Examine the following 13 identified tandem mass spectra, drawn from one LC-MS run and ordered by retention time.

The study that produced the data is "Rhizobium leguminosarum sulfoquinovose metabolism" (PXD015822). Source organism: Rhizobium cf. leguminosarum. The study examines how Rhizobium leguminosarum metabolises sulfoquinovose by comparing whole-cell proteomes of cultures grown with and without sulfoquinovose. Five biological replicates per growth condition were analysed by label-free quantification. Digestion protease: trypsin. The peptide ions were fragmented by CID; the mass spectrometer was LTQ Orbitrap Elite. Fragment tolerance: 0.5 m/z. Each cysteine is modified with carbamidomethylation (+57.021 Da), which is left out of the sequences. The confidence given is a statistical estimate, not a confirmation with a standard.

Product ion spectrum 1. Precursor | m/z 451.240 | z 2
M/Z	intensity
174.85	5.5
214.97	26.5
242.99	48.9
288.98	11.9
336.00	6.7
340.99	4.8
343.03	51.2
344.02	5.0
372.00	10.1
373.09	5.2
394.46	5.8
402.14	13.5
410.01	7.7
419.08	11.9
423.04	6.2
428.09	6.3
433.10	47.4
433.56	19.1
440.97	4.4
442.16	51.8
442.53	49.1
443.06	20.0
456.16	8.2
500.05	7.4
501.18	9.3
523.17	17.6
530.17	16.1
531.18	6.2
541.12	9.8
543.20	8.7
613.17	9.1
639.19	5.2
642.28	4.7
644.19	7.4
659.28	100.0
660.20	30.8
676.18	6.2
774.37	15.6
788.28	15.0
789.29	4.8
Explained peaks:
* 174.85 = y1 +R
* 288.98 = y2 +N
* 402.14 = y3 +I
* 530.17 = y4 +Q
* 659.28 = y5 +E
* 788.28 = y6 +E
* 242.99 = b2 +IE
* 372.00 = b3 +E
* 500.05 = b4 +Q
* 613.17 = b5 +I
* 642.28 = y5-NH3
* 214.97 = a2
* 442.16 = parent-H2O 2+
* 531.18 = y4 M+1
* 660.20 = y5 M+1
* 789.29 = y6 M+1
Best hit: IEEQINR (99%)
Formula: C37H64N12O14; Cleavages seen: 6 of 6; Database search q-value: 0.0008

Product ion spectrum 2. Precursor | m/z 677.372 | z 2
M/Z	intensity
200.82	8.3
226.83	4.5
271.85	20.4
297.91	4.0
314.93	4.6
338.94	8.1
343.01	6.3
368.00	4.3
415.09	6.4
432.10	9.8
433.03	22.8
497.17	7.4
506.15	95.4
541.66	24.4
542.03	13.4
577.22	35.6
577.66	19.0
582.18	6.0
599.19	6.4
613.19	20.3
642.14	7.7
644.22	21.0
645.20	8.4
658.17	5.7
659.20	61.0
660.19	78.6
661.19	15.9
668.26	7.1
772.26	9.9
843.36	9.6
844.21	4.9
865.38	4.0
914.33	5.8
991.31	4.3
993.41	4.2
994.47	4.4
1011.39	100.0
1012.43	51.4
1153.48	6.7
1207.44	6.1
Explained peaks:
* 644.22 = y6
* 772.26 = y7 +K
* 843.36 = y8 +A
* 914.33 = y9 +A
* 1011.39 = y10 +P
* 506.15 = y10 2+
* 541.66 = y11 2+ +A
* 1153.48 = y12 +A
* 577.22 = y12 2+
* 642.14 = y13 2+ +E
* 200.82 = b2 +AE
* 271.85 = b3 +A
* 343.01 = b4 +A
* 582.18 = b7 +PAA
* 991.31 = b11
* 1207.44 = b13 +TD
* 993.41 = y10-H2O
* 994.47 = y10-NH3
* 497.17 = y10-H2O 2+
* 314.93 = a4
* 668.26 = parent-H2O 2+
* 645.20 = y6 M+1
* 844.21 = y8 M+1
* 1012.43 = y10 M+1
Best hit: AEAAPAAKPALTDK (99%)
Formula: C59H100N16O20; Cleavages seen: 10 of 13; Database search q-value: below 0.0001

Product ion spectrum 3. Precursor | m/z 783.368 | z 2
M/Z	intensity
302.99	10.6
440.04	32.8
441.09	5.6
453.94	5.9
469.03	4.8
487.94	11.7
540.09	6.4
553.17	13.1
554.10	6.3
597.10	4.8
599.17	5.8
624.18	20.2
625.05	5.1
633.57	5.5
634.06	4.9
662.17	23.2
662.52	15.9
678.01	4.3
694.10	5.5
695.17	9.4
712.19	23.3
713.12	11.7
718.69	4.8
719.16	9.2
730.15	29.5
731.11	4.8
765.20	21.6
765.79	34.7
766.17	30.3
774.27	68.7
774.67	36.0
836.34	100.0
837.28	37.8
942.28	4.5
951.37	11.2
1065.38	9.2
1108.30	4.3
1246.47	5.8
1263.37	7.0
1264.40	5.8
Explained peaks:
* 302.99 = y3 +AGR
* 440.04 = y4 +H
* 553.17 = y5 +I
* 624.18 = y6 +A
* 836.34 = y8 +PD
* 951.37 = y9 +D
* 1065.38 = y10 +N
* 633.57 = y12 2+ +SN
* 662.17 = y13 2+ +G
* 719.16 = y14 2+ +L
* 730.15 = b7
* 942.28 = b9 +PD
* 1263.37 = b12 +AIH
* 597.10 = b6-H2O
* 712.19 = b7-H2O
* 1108.30 = b11-H2O
* 1246.47 = b12-NH3
* 774.27 = parent-H2O 2+
* 441.09 = y4 M+1
* 554.10 = y5 M+1
* 625.05 = y6 M+1
* 731.11 = b7 M+1
* 837.28 = y8 M+1
* 1264.40 = b12 M+1
Best hit: ELGSNNDPDAIHAGR (99%)
Formula: C63H100N22O25; Cleavages seen: 10 of 14; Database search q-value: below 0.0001

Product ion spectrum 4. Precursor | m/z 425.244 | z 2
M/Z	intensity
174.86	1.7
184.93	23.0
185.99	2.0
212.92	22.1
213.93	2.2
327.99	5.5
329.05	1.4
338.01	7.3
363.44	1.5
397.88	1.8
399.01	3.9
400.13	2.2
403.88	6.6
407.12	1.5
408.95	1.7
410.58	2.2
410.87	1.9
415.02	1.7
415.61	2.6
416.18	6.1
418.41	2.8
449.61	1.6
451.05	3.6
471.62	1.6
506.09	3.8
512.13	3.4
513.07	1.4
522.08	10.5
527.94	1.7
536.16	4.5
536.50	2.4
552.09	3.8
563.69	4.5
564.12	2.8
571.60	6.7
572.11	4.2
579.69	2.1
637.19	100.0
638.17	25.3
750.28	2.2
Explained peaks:
* 338.01 = y2 +YR
* 451.05 = y3 +I
* 522.08 = y4 +A
* 637.19 = y5 +D
* 750.28 = y6 +I
* 212.92 = b2 +VI
* 327.99 = b3 +D
* 399.01 = b4 +A
* 512.13 = b5 +I
* 184.93 = a2
* 416.18 = parent-H2O 2+
* 513.07 = b5 M+1
* 638.17 = y5 M+1
Best hit: VIDAIYR (99%)
Formula: C39H64N10O11; Cleavages seen: 5 of 6; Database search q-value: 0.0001

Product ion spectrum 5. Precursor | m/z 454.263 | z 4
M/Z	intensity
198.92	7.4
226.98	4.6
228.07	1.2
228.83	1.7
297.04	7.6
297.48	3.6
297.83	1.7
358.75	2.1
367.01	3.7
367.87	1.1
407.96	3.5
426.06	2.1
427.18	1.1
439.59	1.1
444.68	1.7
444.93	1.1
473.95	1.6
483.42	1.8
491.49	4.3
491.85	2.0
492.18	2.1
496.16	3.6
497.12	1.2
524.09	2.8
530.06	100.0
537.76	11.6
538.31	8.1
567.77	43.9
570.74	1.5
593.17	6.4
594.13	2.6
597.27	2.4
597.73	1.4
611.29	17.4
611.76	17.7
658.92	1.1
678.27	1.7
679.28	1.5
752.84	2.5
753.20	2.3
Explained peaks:
* 367.01 = y3 +GYK
* 496.16 = y4 +E
* 593.17 = y5 +P
* 297.04 = y5 2+
* 530.06 = y13 3+
* 567.77 = y14 3+ +I
* 226.98 = b2 +LI
* 537.76 = b9 2+
* 611.76 = b10 2+ +F
* 752.84 = b13 2+ +PEG
* 198.92 = a2
* 367.87 = y3 M+1
* 497.12 = y4 M+1
* 594.13 = y5 M+1
Best hit: LIDRPIRPLFPEGYK (99%)
Formula: C86H136N22O21; Cleavages seen: 7 of 14; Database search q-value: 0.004

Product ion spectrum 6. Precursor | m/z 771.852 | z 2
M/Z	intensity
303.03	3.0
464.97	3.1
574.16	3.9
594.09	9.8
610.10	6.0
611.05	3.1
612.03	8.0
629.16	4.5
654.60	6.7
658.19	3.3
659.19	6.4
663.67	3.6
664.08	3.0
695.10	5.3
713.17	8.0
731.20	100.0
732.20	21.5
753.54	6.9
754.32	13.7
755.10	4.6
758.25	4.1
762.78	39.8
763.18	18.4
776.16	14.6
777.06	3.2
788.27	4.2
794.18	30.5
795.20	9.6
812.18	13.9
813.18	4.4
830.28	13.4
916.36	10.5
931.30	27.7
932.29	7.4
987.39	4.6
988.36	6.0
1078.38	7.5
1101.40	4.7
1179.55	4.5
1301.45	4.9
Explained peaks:
* 731.20 = y7
* 830.28 = y8 +V
* 931.30 = y9 +T
* 1078.38 = y10 +F
* 1179.55 = y11 +T
* 663.67 = y12 2+ +M(+15.99)
* 464.97 = b4
* 612.03 = b5 +F
* 713.17 = b6 +T
* 812.18 = b7 +V
* 594.09 = b5-H2O
* 695.10 = b6-H2O
* 794.18 = b7-H2O
* 762.78 = parent-H2O 2+
* 732.20 = y7 M+1
* 795.20 = b7-H2O M+1
* 932.29 = y9 M+1
Best hit: TDM(+15.99)TFTVPSGDVEK (90%)
Formula: C65H103N15O26S; Cleavages seen: 6 of 13; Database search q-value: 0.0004

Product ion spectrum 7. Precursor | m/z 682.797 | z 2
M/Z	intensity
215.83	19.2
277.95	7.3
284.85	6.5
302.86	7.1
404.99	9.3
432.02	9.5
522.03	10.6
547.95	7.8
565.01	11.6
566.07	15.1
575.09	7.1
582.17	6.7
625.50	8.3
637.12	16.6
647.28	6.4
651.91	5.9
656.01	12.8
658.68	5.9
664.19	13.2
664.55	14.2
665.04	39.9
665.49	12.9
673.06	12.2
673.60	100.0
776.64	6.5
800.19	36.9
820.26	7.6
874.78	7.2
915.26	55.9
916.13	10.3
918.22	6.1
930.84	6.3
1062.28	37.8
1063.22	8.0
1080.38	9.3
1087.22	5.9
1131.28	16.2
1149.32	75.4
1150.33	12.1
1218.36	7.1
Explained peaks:
* 277.95 = y2 +MK
* 522.03 = y4 +MI
* 637.12 = y5 +D
* 800.19 = y6 +Y
* 915.26 = y7 +D
* 1062.28 = y8 +F
* 1149.32 = y9 +S
* 575.09 = y9 2+
* 215.83 = b2 +TN
* 302.86 = b3 +S
* 565.01 = b5 +FD
* 1087.22 = b9
* 1218.36 = b10 +M
* 1131.28 = y9-H2O
* 566.07 = y9-H2O 2+
* 284.85 = b3-H2O
* 432.02 = b4-H2O
* 547.95 = b5-NH3
* 673.60 = parent-H2O 2+
* 916.13 = y7 M+1
* 1063.22 = y8 M+1
* 1150.33 = y9 M+1
Best hit: TNSFDYDMIMK (98%)
Formula: C59H89N13O20S2; Cleavages seen: 8 of 10; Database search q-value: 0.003

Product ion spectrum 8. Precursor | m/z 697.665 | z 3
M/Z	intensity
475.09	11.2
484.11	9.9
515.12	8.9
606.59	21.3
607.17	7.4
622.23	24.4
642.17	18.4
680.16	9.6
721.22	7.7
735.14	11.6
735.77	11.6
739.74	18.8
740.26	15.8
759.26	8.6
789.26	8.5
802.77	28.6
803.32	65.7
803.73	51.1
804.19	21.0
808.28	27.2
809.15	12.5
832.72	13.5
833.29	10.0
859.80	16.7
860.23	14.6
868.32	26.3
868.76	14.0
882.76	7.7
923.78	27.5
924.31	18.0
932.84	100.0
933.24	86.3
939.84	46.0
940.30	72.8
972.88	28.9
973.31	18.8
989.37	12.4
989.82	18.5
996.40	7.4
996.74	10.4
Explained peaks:
* 475.09 = y5
* 622.23 = y6 +F
* 808.28 = y7 +W
* 759.26 = y14 2+
* 832.72 = y15 2+ +F
* 868.32 = y16 2+ +A
* 932.84 = y17 2+ +E
* 989.82 = y18 2+ +L
* 607.17 = b11 2+
* 642.17 = b12 2+ +A
* 972.88 = b18 2+
Best hit: ILEAFEHEGADAWFAEGAK (99%)
Formula: C96H135N23O30; Cleavages seen: 10 of 18; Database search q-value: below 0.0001

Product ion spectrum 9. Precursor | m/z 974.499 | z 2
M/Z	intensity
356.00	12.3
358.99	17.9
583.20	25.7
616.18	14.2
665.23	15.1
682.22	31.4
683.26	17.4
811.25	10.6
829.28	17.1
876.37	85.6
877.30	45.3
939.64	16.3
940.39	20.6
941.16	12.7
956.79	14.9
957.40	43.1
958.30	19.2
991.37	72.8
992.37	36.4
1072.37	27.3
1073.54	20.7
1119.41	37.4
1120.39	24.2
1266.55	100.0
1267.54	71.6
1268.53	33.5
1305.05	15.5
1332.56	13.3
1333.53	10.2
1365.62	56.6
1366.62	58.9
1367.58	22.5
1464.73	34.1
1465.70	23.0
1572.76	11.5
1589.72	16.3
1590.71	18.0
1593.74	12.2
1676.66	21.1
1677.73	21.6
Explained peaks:
* 358.99 = y3 +SPR
* 616.18 = y6 +GSL
* 876.37 = y8 +PY
* 991.37 = y9 +D
* 1119.41 = y10 +Q
* 1266.55 = y11 +F
* 1365.62 = y12 +V
* 1464.73 = y13 +V
* 356.00 = b3 +NQL
* 583.20 = b5 +QV
* 682.22 = b6 +V
* 829.28 = b7 +F
* 957.40 = b8 +Q
* 1072.37 = b9 +D
* 1332.56 = b11 +PY
* 1589.72 = b14 +GSL
* 1676.66 = b15 +S
* 665.23 = b6-NH3
* 811.25 = b7-H2O
* 940.39 = b8-NH3
* 1572.76 = b14-NH3
* 877.30 = y8 M+1
* 958.30 = b8 M+1
* 992.37 = y9 M+1
* 1073.54 = b9 M+1
* 1120.39 = y10 M+1
* 1267.54 = y11 M+1
* 1333.53 = b11 M+1
* 1366.62 = y12 M+1
* 1465.70 = y13 M+1
* 1590.71 = b14 M+1
* 1677.73 = b15 M+1
Best hit: NQLQVVFQDPYGSLSPR (99%)
Formula: C87H134N24O27; Cleavages seen: 10 of 16; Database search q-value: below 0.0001

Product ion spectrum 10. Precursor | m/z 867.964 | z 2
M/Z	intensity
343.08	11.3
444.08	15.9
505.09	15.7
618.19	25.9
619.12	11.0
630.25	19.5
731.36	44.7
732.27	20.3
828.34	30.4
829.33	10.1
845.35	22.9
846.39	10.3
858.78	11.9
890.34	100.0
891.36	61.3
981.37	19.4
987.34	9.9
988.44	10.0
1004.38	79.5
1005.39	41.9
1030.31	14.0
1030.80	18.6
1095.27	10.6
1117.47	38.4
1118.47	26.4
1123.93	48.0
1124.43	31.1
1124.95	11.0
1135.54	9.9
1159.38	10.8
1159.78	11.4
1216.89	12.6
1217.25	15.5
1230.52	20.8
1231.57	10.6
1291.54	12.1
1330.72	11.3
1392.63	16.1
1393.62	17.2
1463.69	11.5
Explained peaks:
* 343.08 = y3 +APR
* 444.08 = y4 +T
* 630.25 = y5 +W
* 890.34 = y7 +PY
* 1004.38 = y8 +N
* 1117.47 = y9 +L
* 1230.52 = y10 +I
* 505.09 = b4
* 618.19 = b5 +I
* 731.36 = b6 +L
* 845.35 = b7 +N
* 1291.54 = b10 +PYW
* 1392.63 = b11 +T
* 1463.69 = b12 +A
* 987.34 = y8-NH3
* 828.34 = b7-NH3
* 858.78 = parent-H2O 2+
* 619.12 = b5 M+1
* 732.27 = b6 M+1
* 829.33 = b7-NH3 M+1
* 846.39 = b7 M+1
* 891.36 = y7 M+1
* 1005.39 = y8 M+1
* 1118.47 = y9 M+1
* 1231.57 = y10 M+1
* 1393.62 = b11 M+1
Best hit: IYEVILNPYWTAPR (99%)
Formula: C84H123N19O21; Cleavages seen: 8 of 13; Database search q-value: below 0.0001

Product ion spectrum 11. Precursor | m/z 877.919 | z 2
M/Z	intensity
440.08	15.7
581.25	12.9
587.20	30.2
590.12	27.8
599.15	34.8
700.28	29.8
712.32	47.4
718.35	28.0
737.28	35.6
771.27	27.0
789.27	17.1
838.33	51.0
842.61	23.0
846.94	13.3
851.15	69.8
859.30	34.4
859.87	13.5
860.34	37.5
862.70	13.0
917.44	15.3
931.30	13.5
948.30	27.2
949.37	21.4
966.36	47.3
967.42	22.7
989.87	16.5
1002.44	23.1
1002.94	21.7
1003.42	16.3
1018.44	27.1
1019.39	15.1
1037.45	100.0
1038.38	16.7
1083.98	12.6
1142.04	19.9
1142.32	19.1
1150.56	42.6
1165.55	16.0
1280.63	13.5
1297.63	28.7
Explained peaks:
* 590.12 = y5
* 737.28 = y6 +F
* 838.33 = y7 +T
* 966.36 = y8 +Q
* 1037.45 = y9 +A
* 1150.56 = y10 +L
* 1297.63 = y11 +F
* 718.35 = b7
* 789.27 = b8 +A
* 917.44 = b9 +Q
* 1018.44 = b10 +T
* 1165.55 = b11 +F
* 1280.63 = b12 +D
* 440.08 = b5-H2O
* 587.20 = b6-H2O
* 700.28 = b7-H2O
* 771.27 = b8-H2O
* 967.42 = y8 M+1
* 1038.38 = y9 M+1
Best hit: SIADAFLAQTFDENGR (99%)
Formula: C76H115N21O27; Cleavages seen: 8 of 15; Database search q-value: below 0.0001

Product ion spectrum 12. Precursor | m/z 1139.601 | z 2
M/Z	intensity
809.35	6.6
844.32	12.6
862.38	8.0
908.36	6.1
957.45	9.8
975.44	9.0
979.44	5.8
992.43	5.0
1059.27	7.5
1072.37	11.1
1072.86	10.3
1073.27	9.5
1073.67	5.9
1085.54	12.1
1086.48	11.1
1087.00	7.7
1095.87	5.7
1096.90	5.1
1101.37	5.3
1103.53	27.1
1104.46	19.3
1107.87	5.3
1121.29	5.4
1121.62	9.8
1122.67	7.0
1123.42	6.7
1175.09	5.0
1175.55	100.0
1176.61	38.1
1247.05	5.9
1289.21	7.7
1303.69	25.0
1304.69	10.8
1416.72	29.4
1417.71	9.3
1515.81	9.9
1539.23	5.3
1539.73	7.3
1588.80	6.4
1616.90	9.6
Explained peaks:
* 809.35 = y7
* 908.36 = y8 +V
* 979.44 = y9 +A
* 1175.55 = y11 +PV
* 1303.69 = y12 +Q
* 1416.72 = y13 +L
* 1515.81 = y14 +V
* 862.38 = b8
* 975.44 = b9 +L
* 1103.53 = b10 +Q
* 844.32 = b8-H2O
* 957.45 = b9-H2O
* 1085.54 = b10-H2O
* 1588.80 = a15
* 1616.90 = y15 or b15
* 1104.46 = b10 M+1
* 1176.61 = y11 M+1
* 1304.69 = y12 M+1
* 1417.71 = y13 M+1
Best hit: AGELQYTVLQPVAVFSEEAVK (90%)
Formula: C104H164N24O33; Cleavages seen: 7 of 20; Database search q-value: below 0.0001

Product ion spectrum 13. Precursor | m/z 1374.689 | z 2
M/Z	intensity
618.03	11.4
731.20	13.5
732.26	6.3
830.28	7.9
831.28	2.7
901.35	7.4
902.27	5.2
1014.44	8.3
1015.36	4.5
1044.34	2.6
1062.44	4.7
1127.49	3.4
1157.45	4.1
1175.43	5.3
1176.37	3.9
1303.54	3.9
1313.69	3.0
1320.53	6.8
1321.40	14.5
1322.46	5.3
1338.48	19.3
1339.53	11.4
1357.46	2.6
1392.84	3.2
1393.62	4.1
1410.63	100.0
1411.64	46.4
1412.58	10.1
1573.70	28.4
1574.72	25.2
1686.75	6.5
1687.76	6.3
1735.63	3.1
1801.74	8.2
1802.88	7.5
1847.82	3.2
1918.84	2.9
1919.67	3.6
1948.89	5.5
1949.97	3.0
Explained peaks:
* 618.03 = y7
* 731.20 = y8 +I
* 830.28 = y9 +V
* 901.35 = y10 +A
* 1014.44 = y11 +L
* 1127.49 = y12 +I
* 1313.69 = y14 +GE
* 1410.63 = y15 +P
* 1573.70 = y16 +Y
* 1686.75 = y17 +L
* 1801.74 = y18 +D
* 1948.89 = y19 +F
* 1062.44 = b10
* 1175.43 = b11 +L
* 1338.48 = b12 +Y
* 1847.82 = b17
* 1918.84 = b18 +A
* 1393.62 = y15-NH3
* 1044.34 = b10-H2O
* 1157.45 = b11-H2O
* 1320.53 = b12-H2O
* 1321.40 = b12-NH3
* 732.26 = y8 M+1
* 831.28 = y9 M+1
* 902.27 = y10 M+1
* 1015.36 = y11 M+1
* 1176.37 = b11 M+1
* 1322.46 = b12-NH3 M+1
* 1339.53 = b12 M+1
* 1411.64 = y15 M+1
* 1574.72 = y16 M+1
* 1687.76 = y17 M+1
* 1802.88 = y18 M+1
* 1919.67 = b18 M+1
* 1949.97 = y19 M+1
Best hit: VTALDNADFDLYPGEILAVIGDNGAGK (90%)
Formula: C122H190N30O42; Cleavages seen: 12 of 26; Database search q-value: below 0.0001